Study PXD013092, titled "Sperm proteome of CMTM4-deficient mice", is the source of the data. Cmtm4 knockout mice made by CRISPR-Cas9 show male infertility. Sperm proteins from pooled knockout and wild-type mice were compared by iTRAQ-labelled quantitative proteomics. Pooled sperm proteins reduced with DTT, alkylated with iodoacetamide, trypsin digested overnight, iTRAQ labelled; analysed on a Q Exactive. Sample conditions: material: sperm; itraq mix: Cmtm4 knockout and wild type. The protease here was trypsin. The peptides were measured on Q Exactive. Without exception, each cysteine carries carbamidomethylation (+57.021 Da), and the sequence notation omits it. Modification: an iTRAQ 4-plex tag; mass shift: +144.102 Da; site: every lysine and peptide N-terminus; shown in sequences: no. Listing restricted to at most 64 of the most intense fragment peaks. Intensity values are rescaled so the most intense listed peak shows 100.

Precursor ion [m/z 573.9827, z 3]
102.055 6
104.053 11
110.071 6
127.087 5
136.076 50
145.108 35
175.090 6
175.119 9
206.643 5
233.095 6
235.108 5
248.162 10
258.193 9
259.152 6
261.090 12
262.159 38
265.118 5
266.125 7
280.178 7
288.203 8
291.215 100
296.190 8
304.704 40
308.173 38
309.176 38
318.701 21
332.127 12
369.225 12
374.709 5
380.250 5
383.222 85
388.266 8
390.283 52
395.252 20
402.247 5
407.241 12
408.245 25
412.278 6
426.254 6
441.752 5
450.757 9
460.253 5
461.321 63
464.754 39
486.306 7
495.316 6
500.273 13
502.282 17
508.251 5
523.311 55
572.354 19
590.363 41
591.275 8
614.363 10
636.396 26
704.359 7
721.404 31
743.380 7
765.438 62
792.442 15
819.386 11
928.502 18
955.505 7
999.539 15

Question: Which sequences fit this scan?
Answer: IHQIEYAMEAVK
How sure: 99%
Also possible: none

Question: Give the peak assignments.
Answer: 291.22: y1; 390.28: y2; 461.32: y3; 590.36: y4; 721.40: y5; 792.44: y6; 955.51: y7; 258.19: b1; 395.25: b2; 523.31: b3; 262.16: b3 2+; 636.40: b4; 318.70: b4 2+; 765.44: b5; 383.22: b5 2+; 928.50: b6; 464.75: b6 2+; 999.54: b7; 500.27: b7 2+; 572.35: y4-H2O; 374.71: b5-NH3 2+; 495.32: a3; 233.10: int ME-CO; 235.11: int YA; 261.09: int ME; 266.13: int HQ; 332.13: int AME; 508.25: int HQIE; 102.06: Imm-E; 104.05: Imm-M; 110.07: Imm-H; 136.08: Imm-Y; 145.11: intact tag

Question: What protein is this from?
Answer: Proteasome subunit alpha type-1 (Psma1, Q9R1P4), residues 19 to 30.

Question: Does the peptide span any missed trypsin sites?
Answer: Zero.

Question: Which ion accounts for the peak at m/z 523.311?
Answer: You are looking at b3 at m/z 523.311, which corresponds to the first 3 residues (IHQ), charge 1+.